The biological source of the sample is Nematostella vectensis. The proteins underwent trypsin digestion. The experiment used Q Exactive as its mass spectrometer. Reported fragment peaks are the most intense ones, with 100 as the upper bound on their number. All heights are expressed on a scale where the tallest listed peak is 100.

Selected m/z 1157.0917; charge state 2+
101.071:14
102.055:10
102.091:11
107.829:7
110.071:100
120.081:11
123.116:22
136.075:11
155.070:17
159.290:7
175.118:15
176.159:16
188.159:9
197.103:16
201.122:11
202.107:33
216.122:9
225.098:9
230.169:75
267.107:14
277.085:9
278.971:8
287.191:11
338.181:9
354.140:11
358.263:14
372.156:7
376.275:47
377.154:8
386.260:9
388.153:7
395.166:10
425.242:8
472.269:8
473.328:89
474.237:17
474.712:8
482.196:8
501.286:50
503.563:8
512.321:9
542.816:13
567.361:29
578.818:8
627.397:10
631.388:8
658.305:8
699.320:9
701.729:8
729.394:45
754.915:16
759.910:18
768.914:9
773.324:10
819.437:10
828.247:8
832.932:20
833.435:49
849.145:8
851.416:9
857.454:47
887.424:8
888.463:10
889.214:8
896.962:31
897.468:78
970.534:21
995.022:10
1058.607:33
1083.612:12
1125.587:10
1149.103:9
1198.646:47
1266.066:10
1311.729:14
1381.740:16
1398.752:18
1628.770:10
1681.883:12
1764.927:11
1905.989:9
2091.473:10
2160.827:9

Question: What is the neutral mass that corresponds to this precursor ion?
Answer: In daltons, 2312.169, from (m/z − 1.00728) × 2.

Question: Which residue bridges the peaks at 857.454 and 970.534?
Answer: It works out to 113.080, which fits leucine or isoleucine (L/I) (residue mass 113.084).

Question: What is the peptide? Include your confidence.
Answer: [+229.1629]-GVDLDQLLDLSHEQLM[+15.9949]EL
Posterior probability: 0.99
Could also be: none in contention

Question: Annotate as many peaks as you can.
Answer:
110.071	H immonium
230.169	tag ion
501.286	b3
857.454	b6
1198.646	b9
729.394	b5
896.962	b14^2+
970.534	b7
832.932	b13^2+
759.910	b12-NH3^2+
1398.752	b11
1381.740	b11-NH3
1311.729	b10
101.071	Q immonium
358.263	a2
1083.612	b8
287.191	b1
354.140	internal SHE
395.166	internal HEQ
102.055	E immonium
888.463	b14-NH3^2+
851.416	y7-CH4SO
386.260	b2
1905.989	b15
338.181	internal LSH
377.154	internal HEQ-H2O
482.196	internal SHEQ

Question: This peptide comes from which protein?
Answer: 40S ribosomal protein S15 (NEMVEDRAFT_v1g181408, A7RS93), residues 23 to 40.

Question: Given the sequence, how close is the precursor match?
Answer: Theory gives m/z 1157.0959; the error is then -3.6 ppm.

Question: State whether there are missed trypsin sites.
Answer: No missed sites.

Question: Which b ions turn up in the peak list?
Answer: b1, b2, b3, b5, b6, b7, b8, b9, b10, b11, b13, b14 and b15.